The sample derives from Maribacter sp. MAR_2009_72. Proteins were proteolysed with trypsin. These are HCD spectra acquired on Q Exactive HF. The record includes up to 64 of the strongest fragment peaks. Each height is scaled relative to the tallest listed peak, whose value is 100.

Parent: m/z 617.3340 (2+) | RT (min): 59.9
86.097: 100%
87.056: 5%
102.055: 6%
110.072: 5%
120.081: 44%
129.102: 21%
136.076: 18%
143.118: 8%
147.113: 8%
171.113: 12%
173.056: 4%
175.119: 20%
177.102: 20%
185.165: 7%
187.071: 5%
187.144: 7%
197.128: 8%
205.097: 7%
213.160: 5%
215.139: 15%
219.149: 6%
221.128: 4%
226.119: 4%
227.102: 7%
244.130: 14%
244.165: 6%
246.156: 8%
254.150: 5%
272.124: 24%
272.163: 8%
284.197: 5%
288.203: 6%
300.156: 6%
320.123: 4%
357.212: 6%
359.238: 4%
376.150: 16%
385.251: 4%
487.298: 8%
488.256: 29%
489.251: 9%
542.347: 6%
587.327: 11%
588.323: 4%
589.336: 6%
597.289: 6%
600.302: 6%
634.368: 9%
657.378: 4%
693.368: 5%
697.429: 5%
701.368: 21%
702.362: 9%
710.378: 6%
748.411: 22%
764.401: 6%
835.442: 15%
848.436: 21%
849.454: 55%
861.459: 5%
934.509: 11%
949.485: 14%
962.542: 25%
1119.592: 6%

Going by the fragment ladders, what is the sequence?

Given a precursor m/z of 617.3340 and a charge of 2+, the neutral mass equals 1232.653 Da.

The y ladder begins at 19.018 (water plus a proton) and is read from the C-terminus:
y1 175.119: +156.101 = R
y2 288.203: +113.084 = L/I
y3 359.238: +71.035 = A
y4 487.298: +128.060 = Q
y5 634.368: +147.070 = F
y6 748.411: +114.043 = N
y7 849.454: +101.043 = T
y8 962.542: +113.088 = L/I
How far from the last y ion to MH+? 271.12 = maybe D + R; order not shown

From the N-terminus, the b series, with one proton (1.007) as its origin:
b2 173.056: +172.049 = maybe D + G; order not shown
b3 272.124: +99.068 = V
b? 600.302: +328.178 = a gap, left open

Together the steps give <172.049>VLTNFQALR, with each open stretch written as its mass. L is written for L/I.

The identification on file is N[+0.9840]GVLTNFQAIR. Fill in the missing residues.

The gap of 172.049 is N[+0.9840]G, calculated 172.048.
The whole peptide comes to 1232.651 Da, against 1232.653 measured.

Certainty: 0.98
Peak identities: immonium L/I 86.097, immonium N 87.056, immonium F 120.081, b2 173.056, y1 175.119, int. VL-CO 185.165, int. LT-CO 187.144, int. LT-H2O 197.128, int. VL 213.160, int. LT 215.139, a3 244.130, b3 272.124, y2 288.203, y3 359.238, y4 487.298, b6 600.302, y5 634.368, y6 748.411, y7 849.454, y8 962.542